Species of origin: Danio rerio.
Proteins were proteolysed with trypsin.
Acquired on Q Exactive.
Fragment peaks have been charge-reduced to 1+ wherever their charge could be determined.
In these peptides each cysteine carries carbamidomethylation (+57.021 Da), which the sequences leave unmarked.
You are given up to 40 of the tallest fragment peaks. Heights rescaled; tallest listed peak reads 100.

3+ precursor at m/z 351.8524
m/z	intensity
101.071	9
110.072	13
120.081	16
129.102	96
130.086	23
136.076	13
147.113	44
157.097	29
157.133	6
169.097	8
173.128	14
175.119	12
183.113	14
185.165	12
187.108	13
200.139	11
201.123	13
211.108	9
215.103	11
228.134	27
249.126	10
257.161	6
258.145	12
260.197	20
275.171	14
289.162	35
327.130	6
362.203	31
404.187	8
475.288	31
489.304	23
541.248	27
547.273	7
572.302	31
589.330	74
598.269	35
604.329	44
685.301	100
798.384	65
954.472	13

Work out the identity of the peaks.
175.119 -> y1 +R, 289.162 -> y2 +N, 404.187 -> y3 +D, 541.248 -> y4 +H, 598.269 -> y5 +G, 685.301 -> y6 +S, 798.384 -> y7 +L, 954.472 -> y9 +GV, 157.097 -> b2 +VG, 129.102 -> a2, 173.128 -> internal LS-CO, 183.113 -> internal LS-H2O, 201.123 -> internal LS, 258.145 -> internal LSG, 110.072 -> immonium H

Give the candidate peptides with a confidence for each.
VGVLSGHDNR
ID confidence: 99%
Runners-up: nothing close